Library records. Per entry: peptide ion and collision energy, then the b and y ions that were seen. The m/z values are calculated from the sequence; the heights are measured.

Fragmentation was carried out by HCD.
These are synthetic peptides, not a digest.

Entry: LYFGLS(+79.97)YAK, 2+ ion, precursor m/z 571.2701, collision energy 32
147.113   44 <y1>
277.155   83 <b2>
381.213   28 <y3>
433.196   21 <y7++>
718.317   35 <y6>
865.386   100 <y7>
1028.449   14 <y8>

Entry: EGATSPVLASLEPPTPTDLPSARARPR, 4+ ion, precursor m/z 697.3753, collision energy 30
187.071   2 <b2>
258.108   1 <b3>
272.172   2 <y2>
446.188   1 <b5>
446.253   7 <y12+++>
512.312   20 <y9++>
544.637   94 <y15+++>
642.309   6 <b7>
668.876   23 <y12++>
719.400   5 <y13++>
755.393   4 <b8>
767.926   30 <y14++>
781.104   3 <y22+++>
816.452   100 <y15++>
826.430   4 <b9>
880.974   9 <y16++>
913.463   4 <b10>
937.516   4 <y17++>
981.032   7 <y18++>
1016.550   4 <y19++>
1023.617   3 <y9>
1073.092   2 <y20++>
1155.589   2 <b12>

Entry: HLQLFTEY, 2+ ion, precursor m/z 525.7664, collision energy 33
182.081   100 <y1>
251.150   31 <b2>
311.124   4 <y2>
370.708   7 <b6++>
379.209   37 <b3>
492.293   71 <b4>
639.361   35 <b5>
740.409   13 <b6>
869.452   20 <b7>

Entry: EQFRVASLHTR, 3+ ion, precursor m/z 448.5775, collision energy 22
175.119   3 <y1>
207.116   26 <y3++>
258.108   9 <b2>
263.658   13 <y4++>
276.167   18 <y2>
307.174   14 <y5++>
330.677   1 <b5++>
342.693   3 <y6++>
366.195   6 <b6++>
409.711   4 <b7++>
413.226   54 <y3>
470.278   10 <y8++>
526.310   13 <y4>
534.783   12 <b9++>
543.812   100 <y9++>
561.278   1 <b4>
607.841   12 <y10++>
613.342   46 <y5>
660.346   1 <b5>
684.379   6 <y6>
731.383   4 <b6>
818.416   10 <b7>
931.500   9 <b8>

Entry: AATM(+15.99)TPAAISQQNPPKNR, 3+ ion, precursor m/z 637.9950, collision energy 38
143.081   12 <b2>
175.119   13 <y1>
244.129   11 <b3>
257.658   2 <y4++>
289.162   9 <y2>
306.185   15 <y5++>
363.206   1 <y6++>
391.165   2 <b4>
417.257   5 <y3>
491.265   2 <y8++>
492.212   2 <b5>
514.310   31 <y4>
534.781   9 <y9++>
591.323   3 <y10++>
611.362   100 <y5>
626.841   6 <y11++>
662.360   5 <y12++>
710.886   17 <y13++>
725.405   36 <y6>
731.339   2 <b8>
761.410   2 <y14++>
853.464   20 <y7>
981.522   12 <y8>
1068.554   49 <y9>
1181.639   13 <y10>
1252.676   11 <y11>
1323.713   5 <y12>
1420.766   5 <y13>

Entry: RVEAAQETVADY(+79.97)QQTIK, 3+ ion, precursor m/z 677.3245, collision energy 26
147.113   9 <y1>
260.197   3 <y2>
264.150   1 <b5++>
328.180   7 <b6++>
361.245   7 <y3>
385.219   3 <b3>
392.701   14 <b7++>
443.225   28 <b8++>
456.257   6 <b4>
488.213   7 <y7++>
489.303   4 <y4>
492.759   5 <b9++>
523.731   52 <y8++>
527.294   19 <b5>
573.266   14 <y9++>
617.362   8 <y5>
623.789   1 <y10++>
655.352   24 <b6>
707.306   1 <b12++>
784.395   26 <b7>
860.391   15 <y6>
885.442   32 <b8>
975.418   50 <y7>
984.511   31 <b9>
1046.455   100 <y8>
1055.548   4 <b10>
1145.524   16 <y9>
1170.575   1 <b11>
1246.572   5 <y10>

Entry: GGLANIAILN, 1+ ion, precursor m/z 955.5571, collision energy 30
133.061   15 <y1>
228.134   55 <b3>
246.145   23 <y2>
299.171   90 <b4>
413.214   42 <b5>
430.266   18 <y4>
526.298   69 <b6>
597.336   100 <b7>
710.420   60 <b8>
823.504   18 <b9>

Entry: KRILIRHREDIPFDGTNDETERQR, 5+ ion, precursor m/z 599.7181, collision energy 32
175.119   5 <y1>
230.143   4 <y3++>
303.178   1 <y2>
345.188   5 <y5++>
390.782   1 <b6++>
401.591   1 <b9+++>
409.709   15 <y6++>
439.934   100 <b10+++>
477.628   10 <b11+++>
509.979   4 <b12+++>
522.238   5 <y13+++>
524.244   2 <y8++>
559.002   4 <b13+++>
574.768   1 <y9++>
588.321   1 <y4>
597.344   13 <b14+++>
603.279   23 <y10++>
616.352   2 <b15+++>
659.397   4 <b10++>
660.792   11 <y11++>
726.391   10 <b18+++>
734.327   7 <y12++>
782.853   20 <y13++>
839.395   13 <y14++>

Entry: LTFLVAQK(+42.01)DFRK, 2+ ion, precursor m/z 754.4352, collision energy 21
147.113   8 <y1>
215.139   4 <b2>
303.214   11 <y2>
362.207   25 <b3>
450.282   27 <y3>
475.292   37 <b4>
517.293   12 <y8++>
565.309   17 <y4>
573.835   22 <y9++>
574.360   25 <b5>
645.397   12 <b6>
647.369   90 <y10++>
681.382   29 <b11++>
697.893   27 <y11++>
735.415   21 <y5>
773.456   9 <b7>
863.473   39 <y6>
934.510   100 <y7>
943.561   5 <b8>
1033.579   56 <y8>
1058.588   15 <b9>
1146.663   17 <y9>
1293.731   11 <y10>
1361.758   9 <b11>

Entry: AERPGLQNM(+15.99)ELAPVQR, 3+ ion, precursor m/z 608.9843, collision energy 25
175.119   4 <y1>
201.087   3 <b2>
250.153   23 <y4++>
285.672   6 <y5++>
303.178   4 <y2>
342.214   2 <y6++>
357.188   31 <b3>
376.706   6 <b7++>
402.246   2 <y3>
433.728   13 <b8++>
480.253   7 <y8++>
499.299   100 <y4>
507.245   37 <b9++>
511.262   2 <b5>
537.274   8 <y9++>
570.336   83 <y5>
571.767   44 <b10++>
601.303   3 <y10++>
624.346   15 <b6>
628.309   31 <b11++>
663.827   25 <b12++>
683.420   48 <y6>
734.882   19 <y13++>
752.405   23 <b7>
812.462   29 <y7>
812.933   5 <y14++>
866.448   13 <b8>
959.498   4 <y8>
1013.483   2 <b9>
1073.541   4 <y9>
1142.526   7 <b10>
1255.610   2 <b11>
1326.647   4 <b12>

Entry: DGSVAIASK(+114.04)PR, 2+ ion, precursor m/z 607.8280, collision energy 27
260.088   21 <b3>
272.172   18 <y2>
359.156   12 <b4>
393.235   4 <y6++>
428.754   3 <y7++>
430.193   37 <b5>
478.288   6 <y8++>
514.310   11 <y3>
543.277   12 <b6>
601.342   48 <y4>
614.314   6 <b7>
672.379   100 <y5>
785.463   82 <y6>
856.500   88 <y7>
943.484   5 <b9>
955.568   6 <y8>